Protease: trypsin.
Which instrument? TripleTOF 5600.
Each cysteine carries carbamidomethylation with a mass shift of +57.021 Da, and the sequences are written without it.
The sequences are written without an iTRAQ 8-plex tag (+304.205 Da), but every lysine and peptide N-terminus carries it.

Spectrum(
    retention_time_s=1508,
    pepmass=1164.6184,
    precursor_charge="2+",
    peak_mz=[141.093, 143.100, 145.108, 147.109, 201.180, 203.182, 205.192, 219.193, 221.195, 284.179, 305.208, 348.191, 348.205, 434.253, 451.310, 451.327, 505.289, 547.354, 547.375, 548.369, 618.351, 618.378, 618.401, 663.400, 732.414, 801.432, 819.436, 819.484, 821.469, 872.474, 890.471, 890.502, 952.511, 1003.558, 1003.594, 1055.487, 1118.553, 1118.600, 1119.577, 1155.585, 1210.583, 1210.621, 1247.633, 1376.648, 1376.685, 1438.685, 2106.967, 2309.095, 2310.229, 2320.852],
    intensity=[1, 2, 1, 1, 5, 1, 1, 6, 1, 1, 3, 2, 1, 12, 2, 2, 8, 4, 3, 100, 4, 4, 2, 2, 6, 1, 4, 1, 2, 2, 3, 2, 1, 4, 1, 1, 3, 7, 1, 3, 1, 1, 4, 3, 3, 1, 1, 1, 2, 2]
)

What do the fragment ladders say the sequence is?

Precursor m/z 1164.6184, charge 2+, neutral mass 2327.222 Da.

y ions: C-terminus first, starting mass water plus a proton (19.018):
y1 451.310: +432.292 = K(+304.21)
y2 548.369: +97.059 = P
y3 663.400: +115.031 = D
y5 821.469: +158.069 = a gap that may be A + S, or G + T (this step gives no order)
y6 952.511: +131.042 = M
y8 1210.583: +258.072 = possibly E + E
y10 1438.685: +228.102 = a gap that may be D + L/I, or E + V, or M + P, or N + N (this step gives no order)
Gap between the last y ion and the whole peptide (MH+): 889.54 = an unassigned stretch

b series, reading in from the N-terminus, initial value a proton (1.007):
b1 434.253: +433.246 = E with the terminal +304.21
b2 505.289: +71.036 = A
b3 618.378: +113.089 = L/I
b4 732.414: +114.036 = N
b5 819.436: +87.022 = S
b7 1003.558: +184.122 = a gap that may be A + L/I (this step gives no order)
b8 1118.600: +115.042 = D
b9 1247.633: +129.033 = E
b10 1376.685: +129.052 = E

From b 819.436, y 1438.685 and the neutral mass: 71.12 = A
From b 1003.558, y 1438.685 and the neutral mass: 113.01 = L/I

Putting the steps together: EALNSALDEEM[158.069]DPK. This is not a full sequence. L is written for L/I.

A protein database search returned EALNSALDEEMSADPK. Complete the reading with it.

- SA: calculated 158.069, observed 158.069
Whole peptide: calculated 2327.178 Da, measured 2327.222.

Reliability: very high
Peak annotations: 451.310 = y1 | 548.369 = y2 | 663.400 = y3 | 821.469 = y5 | 952.511 = y6 | 1210.583 = y8 | 1438.685 = y10 | 434.253 = b1 | 505.289 = b2 | 618.378 = b3 | 732.414 = b4 | 819.436 = b5 | 890.502 = b6 | 1003.558 = b7 | 1118.600 = b8 | 1247.633 = b9 | 1376.685 = b10 | 801.432 = b5-H2O | 872.474 = b6-H2O | 1155.585 = precursor-H2O(2+) | 305.208 = cleaved tag